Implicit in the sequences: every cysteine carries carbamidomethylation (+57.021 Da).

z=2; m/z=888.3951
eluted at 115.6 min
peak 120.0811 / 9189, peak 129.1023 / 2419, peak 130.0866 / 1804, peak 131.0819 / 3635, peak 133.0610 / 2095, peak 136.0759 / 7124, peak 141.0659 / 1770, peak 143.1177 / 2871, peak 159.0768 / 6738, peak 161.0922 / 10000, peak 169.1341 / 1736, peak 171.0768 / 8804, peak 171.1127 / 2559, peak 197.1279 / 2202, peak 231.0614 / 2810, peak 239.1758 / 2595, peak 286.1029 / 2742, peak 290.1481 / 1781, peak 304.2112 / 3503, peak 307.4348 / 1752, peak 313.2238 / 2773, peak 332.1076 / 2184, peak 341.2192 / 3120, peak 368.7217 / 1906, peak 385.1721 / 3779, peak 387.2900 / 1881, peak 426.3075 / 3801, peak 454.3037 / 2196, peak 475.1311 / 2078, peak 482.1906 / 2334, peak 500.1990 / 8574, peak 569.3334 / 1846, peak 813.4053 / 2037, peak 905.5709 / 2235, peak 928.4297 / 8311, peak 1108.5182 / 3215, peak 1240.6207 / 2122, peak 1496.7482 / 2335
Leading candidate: LGLGIDEDDPTADDTSAA
Reliability: 0.90
Mods: none
Monoisotopic mass: 1774.7745 Da
Precursor error: +0.7 ppm
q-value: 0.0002
Source protein: Heat shock protein HSP 90-alpha (HSP90AA1, P07900)
Location: 694-711
Species: Homo sapiens
Peptide ends: one end was not made by the enzyme
Stretches of unproven order: L1-G2, L3-G4, E7-D8, P10-S16
Ion assignments: 143.1177 a2+; 161.0922 y2+; 171.1127 b2+; 313.2238 a4+; 332.1076 int. DDT; 341.2192 b4+; 385.1721 int. DPTA; 426.3075 a5+; 454.3037 b5+; 475.1311 int. DEDD; 500.1990 int. PTADD; 569.3334 b6+; 813.4053 b8+; 928.4297 b9+; 1108.5182 b11-H2O+

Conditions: Species sampled: Homo sapiens. Recorded for this sample: material: brain microvessels; extract: tryptic peptides (FASP). Digestion protease: trypsin. Acquisition: HCD on Q Exactive HF.